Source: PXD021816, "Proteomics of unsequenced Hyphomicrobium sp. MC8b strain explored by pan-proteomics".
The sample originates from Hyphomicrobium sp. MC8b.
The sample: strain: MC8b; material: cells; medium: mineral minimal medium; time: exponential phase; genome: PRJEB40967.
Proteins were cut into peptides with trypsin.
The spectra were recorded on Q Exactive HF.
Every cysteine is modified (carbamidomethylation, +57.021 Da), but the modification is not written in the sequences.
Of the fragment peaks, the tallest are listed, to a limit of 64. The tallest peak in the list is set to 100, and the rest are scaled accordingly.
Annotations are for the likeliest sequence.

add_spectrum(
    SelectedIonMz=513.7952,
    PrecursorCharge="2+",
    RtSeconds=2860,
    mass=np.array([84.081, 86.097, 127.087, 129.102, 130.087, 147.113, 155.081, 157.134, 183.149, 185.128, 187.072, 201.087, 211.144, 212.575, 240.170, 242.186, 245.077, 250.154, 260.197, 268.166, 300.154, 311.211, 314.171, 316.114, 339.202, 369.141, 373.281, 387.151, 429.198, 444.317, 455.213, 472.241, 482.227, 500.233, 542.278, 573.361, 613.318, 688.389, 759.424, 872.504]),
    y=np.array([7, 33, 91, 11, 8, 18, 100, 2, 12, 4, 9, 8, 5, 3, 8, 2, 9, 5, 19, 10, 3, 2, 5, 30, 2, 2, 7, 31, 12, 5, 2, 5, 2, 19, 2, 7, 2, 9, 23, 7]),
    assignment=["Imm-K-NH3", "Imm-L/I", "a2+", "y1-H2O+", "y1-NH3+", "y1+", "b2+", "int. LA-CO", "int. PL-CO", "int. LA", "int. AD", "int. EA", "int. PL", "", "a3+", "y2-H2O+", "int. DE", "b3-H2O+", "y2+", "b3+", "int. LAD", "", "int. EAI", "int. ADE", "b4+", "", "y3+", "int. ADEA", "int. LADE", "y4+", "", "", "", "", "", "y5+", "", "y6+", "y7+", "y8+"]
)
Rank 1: GPLADEAIIK [near certain]
PTMs: none
Chemical formula: C46H79N11O15
Calculated monoisotopic mass: 1025.5757 Da
Mass error: +0.1 ppm
Bond coverage: 8 of 9
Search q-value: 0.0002
Neutral mass: 1025.576 Da
Order not fixed by the main ion series: G1-P2